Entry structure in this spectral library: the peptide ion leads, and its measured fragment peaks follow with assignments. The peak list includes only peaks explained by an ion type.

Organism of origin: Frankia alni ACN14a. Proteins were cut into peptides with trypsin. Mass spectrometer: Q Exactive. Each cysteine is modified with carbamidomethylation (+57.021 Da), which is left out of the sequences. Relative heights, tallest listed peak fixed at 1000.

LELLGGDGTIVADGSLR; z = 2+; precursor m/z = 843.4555
* {143.118, 26} [int LG-CO]
* {171.113, 59} [int LG]
* {175.119, 123} [y1]
* {199.181, 134} [int LL-CO]
* {201.124, 22} [int SL]
* {215.139, 256} [a2]
* {227.175, 74} [int LL]
* {228.134, 30} [int LGG]
* {243.134, 1000} [b2]
* {284.197, 37} [int LLG]
* {288.202, 23} [y2]
* {338.208, 32} [b3-H2O]
* {343.161, 39} [int LGGD]
* {356.218, 495} [b3]
* {432.257, 422} [y4]
* {547.283, 88} [y5]
* {618.321, 230} [y6]
* {717.389, 276} [y7]
* {830.473, 173} [y8]
* {838.436, 24} [b9-H2O]
* {931.523, 73} [y9]
* {988.543, 305} [y10]
* {1086.551, 26} [y11-NH3]
* {1103.568, 103} [y11]
* {1160.593, 237} [y12]
* {1199.602, 70} [y13-H2O]
* {1217.613, 841} [y13]
* {1330.699, 215} [y14]
* {1443.780, 57} [y15]
Confidence: near certain, 99%

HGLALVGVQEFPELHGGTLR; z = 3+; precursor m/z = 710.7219
* {157.097, 44} [int VG]
* {175.119, 134} [y1]
* {195.088, 182} [b2]
* {199.108, 31} [int PE-CO]
* {227.102, 84} [int PE]
* {228.134, 42} [int VQ]
* {242.150, 44} [int GLA]
* {258.109, 140} [int QE]
* {285.155, 44} [int GVQ]
* {290.161, 84} [b3-H2O]
* {308.171, 93} [b3]
* {320.680, 94} [y6++]
* {324.696, 63} [b7++]
* {355.233, 34} [int GLAL]
* {374.229, 82} [b8++]
* {377.222, 53} [y7++]
* {379.208, 121} [b4]
* {414.197, 39} [int GVQE]
* {446.272, 36} [y4]
* {464.301, 53} [a5]
* {490.270, 285} [y9++]
* {492.292, 192} [b5]
* {502.780, 49} [b10++]
* {503.293, 273} [y5]
* {563.371, 43} [a6]
* {563.804, 87} [y10++]
* {591.362, 219} [b6]
* {640.353, 256} [y6]
* {648.383, 318} [b7]
* {683.347, 29} [y12-H2O++]
* {683.843, 61} [y12-NH3++]
* {729.434, 33} [b8-H2O]
* {747.452, 239} [b8]
* {753.437, 141} [y7]
* {770.405, 32} [y14++]
* {819.930, 30} [y15++]
* {875.514, 104} [b9]
* {882.485, 86} [y8]
* {961.518, 35} [y9-H2O]
* {962.513, 47} [y9-NH3]
* {979.533, 1000} [y9]
* {1004.552, 227} [b10]
* {1126.601, 170} [y10]
* {1151.625, 104} [b11]
* {1255.644, 155} [y11]
* {1366.666, 40} [y12-NH3]
* {1377.726, 33} [b13]
* {1383.704, 74} [y12]
* {1539.788, 60} [y14]
Confidence: near certain, 99%

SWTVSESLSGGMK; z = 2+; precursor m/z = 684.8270
* {115.051, 168} [int GG]
* {129.103, 134} [y1-H2O]
* {147.113, 98} [y1]
* {159.092, 234} [Imm-W]
* {173.129, 208} [int TV-CO]
* {183.113, 42} [int TV-H2O]
* {187.107, 43} [int VS]
* {201.123, 133} [int TV]
* {217.081, 47} [int SE]
* {246.125, 830} [a2]
* {274.119, 760} [b2]
* {335.174, 70} [y3]
* {357.155, 330} [b3-H2O]
* {375.166, 242} [b3]
* {392.196, 187} [y4]
* {456.224, 105} [b4-H2O]
* {479.229, 311} [y5]
* {539.267, 147} [y11-H2O++]
* {592.314, 95} [y6]
* {679.344, 279} [y7]
* {808.389, 204} [y8]
* {877.413, 51} [y9-H2O]
* {895.419, 1000} [y9]
* {994.488, 382} [y10]
* {1077.526, 57} [y11-H2O]
* {1095.535, 693} [y11]
Confidence: near certain, 99%

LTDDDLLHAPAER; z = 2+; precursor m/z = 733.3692
* {110.072, 364} [Imm-H]
* {175.119, 464} [y1]
* {187.144, 134} [a2]
* {209.105, 105} [int HA]
* {215.139, 145} [b2]
* {251.151, 137} [int LH]
* {322.187, 72} [int LHA]
* {346.087, 68} [int DDD]
* {397.220, 72} [y7++]
* {447.137, 98} [int TDDD]
* {455.226, 108} [y4-NH3]
* {459.172, 67} [int DDDL]
* {472.253, 601} [y4]
* {511.275, 91} [y9++]
* {542.210, 102} [b5-H2O]
* {543.287, 633} [y5]
* {560.215, 173} [b5]
* {568.789, 87} [y10++]
* {626.304, 124} [y11++]
* {645.308, 95} [a6]
* {655.296, 106} [b6-H2O]
* {673.305, 138} [b6]
* {676.827, 175} [y12++]
* {680.352, 1000} [y6]
* {724.362, 91} [parent-H2O++]
* {793.433, 375} [y7]
* {906.521, 161} [y8]
* {923.447, 117} [b8]
* {994.484, 111} [b9]
* {1021.541, 71} [y9]
* {1118.557, 121} [y10-H2O]
* {1119.546, 64} [y10-NH3]
* {1251.595, 161} [y11]
Confidence: near certain, 99%